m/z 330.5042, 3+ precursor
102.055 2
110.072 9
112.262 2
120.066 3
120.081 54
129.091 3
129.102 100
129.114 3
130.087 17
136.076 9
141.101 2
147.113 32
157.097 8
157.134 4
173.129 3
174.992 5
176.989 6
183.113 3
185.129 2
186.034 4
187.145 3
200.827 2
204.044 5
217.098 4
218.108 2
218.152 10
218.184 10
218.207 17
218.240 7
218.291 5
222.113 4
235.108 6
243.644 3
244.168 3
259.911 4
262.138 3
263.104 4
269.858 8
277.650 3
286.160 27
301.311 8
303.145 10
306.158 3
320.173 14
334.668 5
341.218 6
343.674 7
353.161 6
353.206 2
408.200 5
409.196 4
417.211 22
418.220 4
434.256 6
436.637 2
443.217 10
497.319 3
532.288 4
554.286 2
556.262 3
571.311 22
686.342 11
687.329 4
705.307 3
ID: GVFDHRMK
Est. probability: 99%
Other possibilities: none
From protein: Sorting nexin-2 (Snx2, Q9CWK8)
Organism: Mus musculus
Precursor neutral mass: 988.491 Da
Stretches of unproven order: G1-V2, R6-M7
Annotation:
129.102  a2
120.081  imm F
147.113  y1
286.160  y4²⁺
417.211  y6²⁺
571.311  y4
130.087  y1-NH3
686.342  y5
110.072  imm H
157.097  b2
343.674  y5²⁺
235.108  FD-CO internal
434.256  y3
408.200  y6-H2O²⁺
334.668  y5-H2O²⁺
263.104  FD internal
409.196  DHR internal
129.114  imm R
277.650  y4-NH3²⁺
556.262  FDHR internal
554.286  y4-NH3

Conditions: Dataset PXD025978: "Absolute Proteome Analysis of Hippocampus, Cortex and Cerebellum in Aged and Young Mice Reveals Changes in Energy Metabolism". Source organism: Mus musculus. Experimental condition: strain: C57BL/10J; extract: SDS lysate, MED FASP LysC and trypsin digest. The protein sample was treated with trypsin for digestion. Setup: Q Exactive HF, HCD.